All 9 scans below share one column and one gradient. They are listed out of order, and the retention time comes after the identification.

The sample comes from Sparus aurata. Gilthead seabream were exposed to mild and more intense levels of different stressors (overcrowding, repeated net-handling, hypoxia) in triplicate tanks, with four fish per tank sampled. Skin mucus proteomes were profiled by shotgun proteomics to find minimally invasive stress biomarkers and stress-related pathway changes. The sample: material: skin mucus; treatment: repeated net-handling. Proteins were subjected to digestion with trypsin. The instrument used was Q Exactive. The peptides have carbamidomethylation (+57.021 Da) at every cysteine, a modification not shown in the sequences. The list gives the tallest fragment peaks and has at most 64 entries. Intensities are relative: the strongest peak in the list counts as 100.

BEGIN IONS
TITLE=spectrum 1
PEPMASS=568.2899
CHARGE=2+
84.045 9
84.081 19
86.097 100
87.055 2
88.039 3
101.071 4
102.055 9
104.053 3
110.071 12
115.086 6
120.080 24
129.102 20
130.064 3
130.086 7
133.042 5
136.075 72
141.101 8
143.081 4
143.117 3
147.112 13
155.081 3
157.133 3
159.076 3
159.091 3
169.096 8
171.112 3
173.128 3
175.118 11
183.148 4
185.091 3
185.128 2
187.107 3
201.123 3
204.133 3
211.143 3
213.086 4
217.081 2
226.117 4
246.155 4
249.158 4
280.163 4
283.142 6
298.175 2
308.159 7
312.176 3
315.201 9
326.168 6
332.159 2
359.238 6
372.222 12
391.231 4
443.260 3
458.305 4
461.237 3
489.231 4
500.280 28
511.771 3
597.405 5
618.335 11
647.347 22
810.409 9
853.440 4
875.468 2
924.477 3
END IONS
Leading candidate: [-17.0265]-QTIYFGAGPAK
Certainty: 90%
Peak labels:
147.112	y1 +K
315.201	y3 +PA
372.222	y4 +G
443.260	y5 +A
500.280	y6 +G
647.347	y7 +F
810.409	y8 +Y
213.086	b2 +[-17.0265]-QT
326.168	b3 +I
489.231	b4 +Y
129.102	y1-H2O
130.086	y1-NH3
201.123	y2-NH3
308.159	b3-H2O
84.045	a1
185.091	a2
298.175	a3
461.237	a4
141.101	internal-PA-CO
155.081	internal-GP
169.096	internal-PA
226.117	internal-AGP
84.081	K-NH3 immonium
86.097	L/I immonium
101.071	Q immonium
120.080	F immonium
136.075	Y immonium
RT: 102.3 min

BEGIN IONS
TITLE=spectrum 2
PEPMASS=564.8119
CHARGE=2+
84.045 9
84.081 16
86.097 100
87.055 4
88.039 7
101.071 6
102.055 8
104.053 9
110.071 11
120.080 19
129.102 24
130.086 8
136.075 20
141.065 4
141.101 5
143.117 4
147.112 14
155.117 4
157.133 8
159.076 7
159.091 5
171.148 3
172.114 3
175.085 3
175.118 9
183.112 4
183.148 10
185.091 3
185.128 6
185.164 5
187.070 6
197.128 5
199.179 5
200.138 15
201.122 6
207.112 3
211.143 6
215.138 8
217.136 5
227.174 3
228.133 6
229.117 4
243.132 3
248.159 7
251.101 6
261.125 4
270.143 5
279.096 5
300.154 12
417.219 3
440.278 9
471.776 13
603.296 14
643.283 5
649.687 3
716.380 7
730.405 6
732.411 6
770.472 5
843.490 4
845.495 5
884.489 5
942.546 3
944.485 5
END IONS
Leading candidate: LADLIWQNR
Certainty: 90%
Peak labels:
175.118	y1 +R
417.219	y3 +QN
603.296	y4 +W
716.380	y5 +I
944.485	y7 +DL
185.128	b2 +LA
300.154	b3 +D
157.133	a2
84.045	Q-NH3 immonium
86.097	L/I immonium
87.055	N immonium
88.039	D immonium
101.071	Q immonium
159.091	W immonium
RT: 93.8 min

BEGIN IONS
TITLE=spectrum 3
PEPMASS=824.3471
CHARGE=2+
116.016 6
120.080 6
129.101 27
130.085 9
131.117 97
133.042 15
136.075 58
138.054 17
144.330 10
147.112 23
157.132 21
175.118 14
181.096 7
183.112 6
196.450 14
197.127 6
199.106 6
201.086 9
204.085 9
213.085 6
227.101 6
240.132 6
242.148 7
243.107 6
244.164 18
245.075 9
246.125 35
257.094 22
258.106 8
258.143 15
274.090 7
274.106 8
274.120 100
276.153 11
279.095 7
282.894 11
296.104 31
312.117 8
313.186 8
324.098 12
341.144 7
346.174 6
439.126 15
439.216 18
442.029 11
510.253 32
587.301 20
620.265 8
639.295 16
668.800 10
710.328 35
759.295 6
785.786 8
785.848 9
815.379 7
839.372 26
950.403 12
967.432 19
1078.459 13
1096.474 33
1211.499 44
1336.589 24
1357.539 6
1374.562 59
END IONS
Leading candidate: LCYDEQEAEAYEK
Certainty: 99%
Peak labels:
147.112	y1 +K
276.153	y2 +E
439.216	y3 +Y
510.253	y4 +A
639.295	y5 +E
710.328	y6 +A
839.372	y7 +E
967.432	y8 +Q
1096.474	y9 +E
1211.499	y10 +D
1374.562	y11 +Y
274.120	b2 +LC
129.101	y1-H2O
130.085	y1-NH3
258.143	y2-H2O
950.403	y8-NH3
1078.459	y9-H2O
1357.539	y11-NH3
246.125	a2
201.086	internal-EA
245.075	internal-DE
258.106	internal-EQ
279.095	internal-YD
296.104	internal-CY-CO
324.098	internal-CY
439.126	internal-CYD
133.042	C(cam) immonium
136.075	Y immonium
RT: 58.0 min

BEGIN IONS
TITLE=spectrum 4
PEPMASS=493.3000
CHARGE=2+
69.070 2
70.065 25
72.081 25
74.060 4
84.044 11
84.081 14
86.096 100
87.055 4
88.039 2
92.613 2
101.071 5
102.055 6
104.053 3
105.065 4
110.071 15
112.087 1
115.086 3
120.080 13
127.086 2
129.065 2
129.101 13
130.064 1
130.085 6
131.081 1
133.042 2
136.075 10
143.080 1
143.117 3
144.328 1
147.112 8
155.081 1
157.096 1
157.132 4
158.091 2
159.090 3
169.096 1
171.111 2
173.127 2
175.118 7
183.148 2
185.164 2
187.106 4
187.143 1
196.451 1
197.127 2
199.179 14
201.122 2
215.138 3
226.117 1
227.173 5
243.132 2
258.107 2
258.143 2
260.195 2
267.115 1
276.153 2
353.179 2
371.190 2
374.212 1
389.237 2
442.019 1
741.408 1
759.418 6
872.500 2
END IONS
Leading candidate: LLEQLLEK
Certainty: 98%
Peak labels:
147.112	y1 +K
276.153	y2 +E
389.237	y3 +L
759.418	y6 +EQL
872.500	y7 +L
227.173	b2 +LL
129.101	y1-H2O
130.085	y1-NH3
258.143	y2-H2O
741.408	y6-H2O
199.179	a2
353.179	internal-LEQ-H2O
371.190	internal-LEQ
84.044	E-H2O immonium
84.081	K-NH3 immonium
86.096	L/I immonium
101.071	Q immonium
102.055	E immonium
RT: 94.6 min

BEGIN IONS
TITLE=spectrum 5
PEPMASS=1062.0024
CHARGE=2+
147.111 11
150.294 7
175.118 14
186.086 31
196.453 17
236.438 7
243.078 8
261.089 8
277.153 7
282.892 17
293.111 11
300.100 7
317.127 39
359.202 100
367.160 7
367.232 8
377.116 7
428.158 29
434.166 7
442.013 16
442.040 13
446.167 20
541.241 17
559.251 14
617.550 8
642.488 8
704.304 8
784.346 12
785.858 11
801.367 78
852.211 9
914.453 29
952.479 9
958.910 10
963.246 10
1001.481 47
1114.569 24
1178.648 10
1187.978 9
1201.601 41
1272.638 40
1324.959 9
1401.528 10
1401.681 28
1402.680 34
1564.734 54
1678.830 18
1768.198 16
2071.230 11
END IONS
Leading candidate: EMGQIYEASLSLPETDPSR
Certainty: 99%
Peak labels:
175.118	y1 +R
359.202	y3 +PS
801.367	y7
914.453	y8 +L
1001.481	y9 +S
1114.569	y10 +L
1201.601	y11 +S
1272.638	y12 +A
1401.681	y13 +E
1564.734	y14 +Y
261.089	b2 +EM
446.167	b4 +GQ
559.251	b5 +I
784.346	y7-NH3
243.078	b2-H2O
300.100	b3-H2O
428.158	b4-H2O
541.241	b5-H2O
704.304	b6-H2O
186.086	internal-GQ
277.153	internal-IY
293.111	internal-YE
317.127	internal-MGQ
1402.680	y13 13C
RT: 116.9 min

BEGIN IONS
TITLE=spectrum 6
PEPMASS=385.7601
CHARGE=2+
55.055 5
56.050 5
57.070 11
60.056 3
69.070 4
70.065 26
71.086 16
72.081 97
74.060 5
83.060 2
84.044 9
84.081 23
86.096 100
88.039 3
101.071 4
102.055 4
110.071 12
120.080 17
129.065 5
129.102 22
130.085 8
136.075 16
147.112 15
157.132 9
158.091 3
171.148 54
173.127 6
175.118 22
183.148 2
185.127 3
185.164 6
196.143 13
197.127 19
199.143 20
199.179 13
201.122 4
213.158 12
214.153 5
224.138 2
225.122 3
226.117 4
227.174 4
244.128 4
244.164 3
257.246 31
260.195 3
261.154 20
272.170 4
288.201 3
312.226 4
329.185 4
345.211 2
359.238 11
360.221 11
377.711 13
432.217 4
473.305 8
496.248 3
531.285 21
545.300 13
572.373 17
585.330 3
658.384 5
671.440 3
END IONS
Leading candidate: VVVLVNK
Certainty: 99%
Peak labels:
147.112	y1 +K
261.154	y2 +N
360.221	y3 +V
473.305	y4 +L
572.373	y5 +V
671.440	y6 +V
199.143	b2 +VV
129.102	y1-H2O
130.085	y1-NH3
244.128	y2-NH3
171.148	a2
185.164	internal-VL-CO
213.158	internal-VL
312.226	internal-VVL
72.081	V immonium
84.081	K-NH3 immonium
86.096	L/I immonium
RT: 33.0 min

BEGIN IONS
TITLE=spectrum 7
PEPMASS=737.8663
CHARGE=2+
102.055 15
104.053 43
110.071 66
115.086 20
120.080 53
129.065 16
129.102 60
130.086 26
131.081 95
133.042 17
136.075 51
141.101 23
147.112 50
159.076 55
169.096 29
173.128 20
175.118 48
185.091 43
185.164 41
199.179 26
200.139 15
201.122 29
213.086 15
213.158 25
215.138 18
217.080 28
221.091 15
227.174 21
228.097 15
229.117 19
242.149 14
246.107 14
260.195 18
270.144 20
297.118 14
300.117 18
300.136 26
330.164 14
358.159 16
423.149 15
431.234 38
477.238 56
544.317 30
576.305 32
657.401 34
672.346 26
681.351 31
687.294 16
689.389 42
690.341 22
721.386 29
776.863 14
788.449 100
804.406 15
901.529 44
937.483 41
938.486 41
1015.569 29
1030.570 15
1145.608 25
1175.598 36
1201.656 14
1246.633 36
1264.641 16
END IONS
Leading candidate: MPACNLMLLGAQR
Certainty: 99%
Peak labels:
175.118	y1 +R
431.234	y4 +GAQ
544.317	y5 +L
657.401	y6 +L
901.529	y8 +LM
1015.569	y9 +N
1175.598	y10 +C
1246.633	y11 +A
672.346	y12²⁺ +P
300.136	b3 +MPA
687.294	b6 +CNL
242.149	internal-LGA
104.053	M immonium
133.042	C(cam) immonium
RT: 107.7 min

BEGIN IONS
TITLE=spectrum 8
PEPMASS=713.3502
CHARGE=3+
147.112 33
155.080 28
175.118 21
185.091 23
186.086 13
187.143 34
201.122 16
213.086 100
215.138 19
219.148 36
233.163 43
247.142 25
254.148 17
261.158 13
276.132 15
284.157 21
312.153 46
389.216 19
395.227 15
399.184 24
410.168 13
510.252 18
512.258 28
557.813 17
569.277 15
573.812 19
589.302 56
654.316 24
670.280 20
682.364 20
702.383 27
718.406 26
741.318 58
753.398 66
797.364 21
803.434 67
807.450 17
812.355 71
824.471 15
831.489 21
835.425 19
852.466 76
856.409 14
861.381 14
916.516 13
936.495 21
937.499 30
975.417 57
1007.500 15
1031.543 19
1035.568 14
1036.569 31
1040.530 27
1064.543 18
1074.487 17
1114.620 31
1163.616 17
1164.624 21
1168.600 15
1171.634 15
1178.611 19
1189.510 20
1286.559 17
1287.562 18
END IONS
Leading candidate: GFGHIGIAVPDVYAACDTFK
Certainty: 99%
Peak labels:
147.112	y1 +K
395.227	y3 +TF
510.252	y4 +D
670.280	y5 +C
741.318	y6 +A
812.355	y7 +A
975.417	y8 +Y
1074.487	y9 +V
1189.510	y10 +D
1286.559	y11 +P
512.258	b5
569.277	b6 +G
682.364	b7 +I
753.398	b8 +A
852.466	b9 +V
1064.543	b11 +PD
1163.616	b12 +V
824.471	a9
312.153	internal-VPD
1164.624	b12 13C
1287.562	y11 13C
RT: 138.6 min

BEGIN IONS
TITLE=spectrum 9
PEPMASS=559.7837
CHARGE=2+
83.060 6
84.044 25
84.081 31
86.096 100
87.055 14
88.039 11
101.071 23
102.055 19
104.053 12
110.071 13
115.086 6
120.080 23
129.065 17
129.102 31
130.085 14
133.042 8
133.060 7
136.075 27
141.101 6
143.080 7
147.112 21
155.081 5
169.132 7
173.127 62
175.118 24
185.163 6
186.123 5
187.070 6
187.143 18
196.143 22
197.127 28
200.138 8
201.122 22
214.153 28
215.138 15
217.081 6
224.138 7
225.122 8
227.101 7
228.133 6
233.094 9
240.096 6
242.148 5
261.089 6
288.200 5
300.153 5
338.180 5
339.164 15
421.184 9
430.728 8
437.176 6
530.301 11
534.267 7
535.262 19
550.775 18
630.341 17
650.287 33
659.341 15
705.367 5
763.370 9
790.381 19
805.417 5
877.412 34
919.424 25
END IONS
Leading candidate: QINIDCVTR
Certainty: 99%
Peak labels:
175.118	y1 +R
535.262	y4 +CVT
650.287	y5 +D
763.370	y6 +I
877.412	y7 +N
242.148	b2 +QI
224.138	b2-H2O
225.122	b2-NH3
338.180	b3-H2O
339.164	b3-NH3
101.071	a1
214.153	a2
550.775	precursor-H2O²⁺
84.044	Q-NH3 immonium
86.096	L/I immonium
87.055	N immonium
88.039	D immonium
133.042	C(cam) immonium
Further peaks fit a co-eluting peptide: SLEMENAGLR, charge 2, m/z 560.28; its peaks: b2 201.122, y2 288.200, y5 530.301, y6 659.341, y7 790.381, y8 919.424
RT: 51.6 min